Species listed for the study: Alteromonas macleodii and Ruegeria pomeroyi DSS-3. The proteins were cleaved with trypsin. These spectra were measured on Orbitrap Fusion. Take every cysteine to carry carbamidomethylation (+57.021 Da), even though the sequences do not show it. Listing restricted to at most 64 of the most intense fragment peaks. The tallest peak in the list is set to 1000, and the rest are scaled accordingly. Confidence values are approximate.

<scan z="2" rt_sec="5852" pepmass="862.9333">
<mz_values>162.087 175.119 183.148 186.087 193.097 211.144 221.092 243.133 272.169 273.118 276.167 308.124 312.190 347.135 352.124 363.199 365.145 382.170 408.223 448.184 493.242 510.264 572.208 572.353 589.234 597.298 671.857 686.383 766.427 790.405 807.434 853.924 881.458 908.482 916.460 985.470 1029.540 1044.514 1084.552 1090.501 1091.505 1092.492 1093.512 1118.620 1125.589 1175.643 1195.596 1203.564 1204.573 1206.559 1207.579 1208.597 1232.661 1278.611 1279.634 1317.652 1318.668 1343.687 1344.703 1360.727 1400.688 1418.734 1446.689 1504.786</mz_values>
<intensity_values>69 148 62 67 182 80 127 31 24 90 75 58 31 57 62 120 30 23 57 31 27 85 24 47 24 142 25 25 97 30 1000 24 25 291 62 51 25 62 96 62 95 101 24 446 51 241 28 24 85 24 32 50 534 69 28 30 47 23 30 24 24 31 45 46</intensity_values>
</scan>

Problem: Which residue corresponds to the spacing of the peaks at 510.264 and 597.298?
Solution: With a residue mass of 87.032, serine (S) matches the gap of 87.034.

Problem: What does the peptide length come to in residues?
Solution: 17 residues.

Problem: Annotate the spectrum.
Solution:
mz,ion
175.119,y1
276.167,y2
363.199,y3
510.264,y4
597.298,y5
807.434,y7
908.482,y8
1118.620,y10
1175.643,y11
1232.661,y12
1360.727,y13
1504.786,y15
221.092,b2
308.124,b3
365.145,b4
493.242,y4-NH3
790.405,y7-NH3
1343.687,y13-NH3
671.857,y13-H2O^2
347.135,b4-H2O
589.234,b7-H2O
193.097,a2
853.924,precursor-H2O^2
183.148,int(PL-CO)
186.087,int(GQ)
211.144,int(PL)
273.118,int(SGQ)
312.190,int(PLT)

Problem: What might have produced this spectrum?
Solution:
- GYSGQGGPLTPLSFSTR (almost certain)
Likely also present: LEAYHAQTAPLIAYYDGHGVLQR, 3+, precursor 862.77. Ions: b2 243.133, y5 572.353, y7 766.427, y8 881.458, b9 985.470, y9 1044.514, y10 1207.579